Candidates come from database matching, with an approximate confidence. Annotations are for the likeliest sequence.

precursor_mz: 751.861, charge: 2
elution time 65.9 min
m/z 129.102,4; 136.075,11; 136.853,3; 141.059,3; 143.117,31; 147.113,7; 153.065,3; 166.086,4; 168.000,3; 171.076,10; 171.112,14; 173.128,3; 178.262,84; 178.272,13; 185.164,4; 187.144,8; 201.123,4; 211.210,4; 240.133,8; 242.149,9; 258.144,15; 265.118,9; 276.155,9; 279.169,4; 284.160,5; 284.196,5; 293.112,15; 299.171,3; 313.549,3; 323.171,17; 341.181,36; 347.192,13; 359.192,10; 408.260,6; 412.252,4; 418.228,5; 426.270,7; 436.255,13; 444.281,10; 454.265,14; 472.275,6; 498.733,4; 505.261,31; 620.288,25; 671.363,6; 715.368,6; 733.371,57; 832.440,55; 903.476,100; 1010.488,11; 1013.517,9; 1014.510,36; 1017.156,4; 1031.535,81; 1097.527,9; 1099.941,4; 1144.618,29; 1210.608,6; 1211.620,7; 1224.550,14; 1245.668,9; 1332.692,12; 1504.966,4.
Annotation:
136.08	Y immonium
166.09	y1
265.12	a2
279.17	y2
293.11	b2
1010.49	y8
1097.53	y9
1210.61	y10
1211.62	y10 isotope
1224.55	b10
Top candidate: YEISPDREYALF, uncertain
Observed mass: 1501.707 Da

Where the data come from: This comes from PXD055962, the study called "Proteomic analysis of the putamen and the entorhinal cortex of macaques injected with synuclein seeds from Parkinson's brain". Sample conditions: organism: Papio (baboon). Digestion of the proteins employed trypsin. The fragmentation method was HCD, and the measurements were made on Orbitrap Fusion Lumos.